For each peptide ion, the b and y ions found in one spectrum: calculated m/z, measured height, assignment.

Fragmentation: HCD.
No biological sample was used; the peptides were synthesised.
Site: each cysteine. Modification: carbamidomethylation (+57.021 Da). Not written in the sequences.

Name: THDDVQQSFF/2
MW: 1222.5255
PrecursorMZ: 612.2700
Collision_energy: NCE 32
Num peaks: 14
166.086 100 y1
239.114 18 b2
313.155 36 y2
348.651 12 b6++
354.141 6 b3
412.680 8 b7++
456.196 11 b8++
469.168 21 b4
568.236 64 b5
696.295 76 b6
824.353 31 b7
870.399 7 y7
911.385 41 b8
1058.454 15 b9

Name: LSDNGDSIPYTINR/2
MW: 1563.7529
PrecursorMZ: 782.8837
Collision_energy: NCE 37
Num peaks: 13
175.119 11 y1
201.123 6 b2
289.162 6 y2
402.246 4 y3
503.294 6 y4
666.357 6 y5
763.410 100 y6
876.494 7 y7
963.526 21 y8
1078.553 4 y9
1135.574 9 y10
1249.617 3 y11
1364.644 3 y12

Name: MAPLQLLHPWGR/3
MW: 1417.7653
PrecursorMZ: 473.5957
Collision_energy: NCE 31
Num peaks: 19
175.119 4 y1
203.085 19 b2
232.140 5 y2
258.140 38 y4++
300.138 1 b3
326.669 10 y5++
383.211 3 y6++
418.220 10 y3
439.753 9 y7++
503.783 28 y8++
515.273 100 y4
560.325 40 y9++
608.851 42 y10++
644.370 8 y11++
652.331 48 y5
765.415 29 y6
878.500 25 y7
1006.558 18 y8
1119.642 4 y9